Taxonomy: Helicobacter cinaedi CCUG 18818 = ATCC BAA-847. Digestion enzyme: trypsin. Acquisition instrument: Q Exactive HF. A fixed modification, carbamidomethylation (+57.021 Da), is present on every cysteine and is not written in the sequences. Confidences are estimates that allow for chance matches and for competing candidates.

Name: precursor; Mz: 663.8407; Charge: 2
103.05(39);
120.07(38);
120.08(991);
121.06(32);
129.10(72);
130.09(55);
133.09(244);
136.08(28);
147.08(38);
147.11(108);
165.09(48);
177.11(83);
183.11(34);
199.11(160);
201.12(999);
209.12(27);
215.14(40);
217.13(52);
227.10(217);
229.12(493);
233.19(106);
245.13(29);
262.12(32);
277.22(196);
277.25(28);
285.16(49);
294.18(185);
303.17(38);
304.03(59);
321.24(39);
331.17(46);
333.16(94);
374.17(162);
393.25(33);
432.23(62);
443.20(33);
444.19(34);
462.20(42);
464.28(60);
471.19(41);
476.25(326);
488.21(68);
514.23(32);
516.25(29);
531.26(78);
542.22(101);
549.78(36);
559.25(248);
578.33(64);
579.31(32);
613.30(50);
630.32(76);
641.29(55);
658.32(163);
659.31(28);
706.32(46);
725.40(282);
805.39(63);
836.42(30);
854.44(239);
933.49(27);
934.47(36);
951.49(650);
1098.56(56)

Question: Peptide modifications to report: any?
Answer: No, none to report.

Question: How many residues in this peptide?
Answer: 11 residues long.

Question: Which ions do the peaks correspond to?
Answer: 201.12 a2, 120.08 immonium F, 951.49 y8, 229.12 b2, 476.25 y8++, 725.40 y6, 559.25 internal-PEFNA, 854.44 y7, 227.10 internal-PE, 294.18 y2, 658.32 internal-PEFNAV, 374.17 internal-FPE, 199.11 internal-PE-CO, 147.11 y1, 333.16 internal-FNA, 129.10 y1-H2O, 488.21 internal-PEFN, 578.33 y5, 432.23 internal-FNAV, 464.28 y4, 1098.56 y9, 130.09 y1-NH3, 217.13 internal-FP-CO, 285.16 internal-NAV, 462.20 internal-EFNA, 934.47 y8-NH3, 549.78 y9++, 393.25 y3, 262.12 internal-FN, 836.42 y7-H2O, 245.13 internal-FP, 933.49 y8-H2O

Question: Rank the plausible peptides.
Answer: DLFPEFNAVFK
Est. probability: 0.99

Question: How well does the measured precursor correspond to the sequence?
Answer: We calculate m/z 663.8401, so the error is +0.9 ppm.